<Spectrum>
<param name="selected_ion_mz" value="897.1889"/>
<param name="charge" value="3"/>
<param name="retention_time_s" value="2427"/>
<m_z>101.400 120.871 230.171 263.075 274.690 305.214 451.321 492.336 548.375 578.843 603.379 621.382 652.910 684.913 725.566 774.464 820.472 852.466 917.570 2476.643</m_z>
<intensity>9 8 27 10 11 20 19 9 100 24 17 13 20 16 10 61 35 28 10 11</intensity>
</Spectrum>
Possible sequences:
- (tmtpro)-K(tmtpro)GM(ox)NTLVGYDLVPEPK(tmtpro) (high)
Modified residues: a TMTpro tag on the N-terminus, a TMTpro tag on K1, oxidation on M3 and a TMTpro tag on K16
Formula: C103[13C]21H204N22[15N]6O34S
Calculated monoisotopic mass: 2688.5342 Da
Explained intensity: 61%
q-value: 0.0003
Source protein: Cytochrome c oxidase subunit 5A, mitochondrial (Cox5a, P12787)
Position in protein: 68-83
Species: Mus musculus
Measured neutral mass: 2688.545 Da
Residues whose order the peaks leave open: K1-T5, L6-V7, G8-D10, L11-V12, P13-E14
Marked peaks:
y(2)²⁺	274.690
intact tag	305.214
y(1)	451.321
y(2)	548.375
b(5)²⁺	578.843
b(7)²⁺	684.913
y(4)	774.464
b(10)²⁺	852.466

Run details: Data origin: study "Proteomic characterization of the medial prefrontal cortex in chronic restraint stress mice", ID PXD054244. The sample originates from Mus musculus. Experimental condition: material: medial prefrontal cortex. Cleaved with trypsin. Mass spectrometer: Orbitrap Fusion Lumos.